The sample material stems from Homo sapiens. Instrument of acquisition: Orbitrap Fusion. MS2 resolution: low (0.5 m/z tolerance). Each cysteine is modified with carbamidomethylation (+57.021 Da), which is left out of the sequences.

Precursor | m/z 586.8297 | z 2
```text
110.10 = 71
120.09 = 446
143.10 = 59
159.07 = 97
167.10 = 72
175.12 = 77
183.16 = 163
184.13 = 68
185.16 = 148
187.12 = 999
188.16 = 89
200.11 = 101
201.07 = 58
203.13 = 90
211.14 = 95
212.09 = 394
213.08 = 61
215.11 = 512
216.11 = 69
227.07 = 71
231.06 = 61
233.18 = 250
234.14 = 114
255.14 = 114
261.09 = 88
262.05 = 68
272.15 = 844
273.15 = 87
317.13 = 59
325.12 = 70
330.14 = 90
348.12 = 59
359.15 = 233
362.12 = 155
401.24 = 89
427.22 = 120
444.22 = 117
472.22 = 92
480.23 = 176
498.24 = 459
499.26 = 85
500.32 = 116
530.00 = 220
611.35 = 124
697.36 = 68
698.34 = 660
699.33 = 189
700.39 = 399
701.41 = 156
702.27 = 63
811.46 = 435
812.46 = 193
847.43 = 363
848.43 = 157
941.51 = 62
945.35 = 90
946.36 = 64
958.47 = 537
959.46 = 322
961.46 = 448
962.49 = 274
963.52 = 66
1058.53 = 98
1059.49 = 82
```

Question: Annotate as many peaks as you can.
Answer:
F immonium	120.09
y1-18	167.10
y1	185.16
a2	187.12
b2	215.11
y2-17	255.14
y2	272.15
b3	362.12
y3	401.24
y4-18 or y8(2+)	480.23
y4	498.24
y4 M+1	499.26
y5	611.35
y6	698.34
y6 M+1	699.33
y7	811.46
y7 M+1	812.46
y8-17	941.51
y8	958.47
y8 M+1	959.46

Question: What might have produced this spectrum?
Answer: TLFLSIPESR[Label:13C(6)15N(4)] (prob. 0.99)

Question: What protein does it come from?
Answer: Disks large-associated protein 5 (DLGAP5, Q15398), residues 679 to 688.

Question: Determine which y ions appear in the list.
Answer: y1, y2, y3, y4, y5, y6, y7 and y8.